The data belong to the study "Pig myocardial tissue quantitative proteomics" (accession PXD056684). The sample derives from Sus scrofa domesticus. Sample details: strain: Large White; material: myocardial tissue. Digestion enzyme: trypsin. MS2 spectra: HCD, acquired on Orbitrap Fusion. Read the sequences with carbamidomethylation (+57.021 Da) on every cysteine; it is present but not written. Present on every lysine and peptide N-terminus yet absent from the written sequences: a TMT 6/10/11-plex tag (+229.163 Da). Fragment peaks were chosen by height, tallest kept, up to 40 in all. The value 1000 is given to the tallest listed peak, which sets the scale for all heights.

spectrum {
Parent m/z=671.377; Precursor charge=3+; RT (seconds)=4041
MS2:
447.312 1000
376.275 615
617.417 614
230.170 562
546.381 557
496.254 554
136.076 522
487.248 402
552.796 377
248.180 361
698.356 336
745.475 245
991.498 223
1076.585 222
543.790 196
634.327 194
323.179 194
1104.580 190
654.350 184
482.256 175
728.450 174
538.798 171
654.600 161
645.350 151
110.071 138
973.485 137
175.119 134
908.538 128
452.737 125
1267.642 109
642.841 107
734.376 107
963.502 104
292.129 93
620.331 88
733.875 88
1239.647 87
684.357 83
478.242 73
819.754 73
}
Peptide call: RGSN(+0.98)ATSSLYQAVAK
Estimated probability: 0.95
Close rivals: none in contention
PTMs: deamidation on N4 | Explained intensity: 83% | Cleavages seen: 9 of 14 | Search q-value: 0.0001
Annotated peaks:
m/z 447.312: y2
m/z 376.275: y1
m/z 617.417: y4
m/z 230.170: intact tag
m/z 546.381: y3
m/z 496.254: b8++
m/z 136.076: immonium Y
m/z 487.248: b8-H2O++
m/z 552.796: b9++
m/z 698.356: b11++
m/z 745.475: y5
m/z 991.498: b8
m/z 1076.585: a9
m/z 543.790: b9-H2O++
m/z 634.327: b10++
m/z 323.179: b4++
m/z 1104.580: b9
m/z 728.450: y5-NH3
m/z 645.350: b4
m/z 973.485: b8-H2O
m/z 908.538: y6
m/z 452.737: b7++
m/z 1267.642: b10
m/z 734.376: b12++ isotope
m/z 963.502: a8
m/z 292.129: YQ internal
m/z 733.875: b12++
m/z 1239.647: a10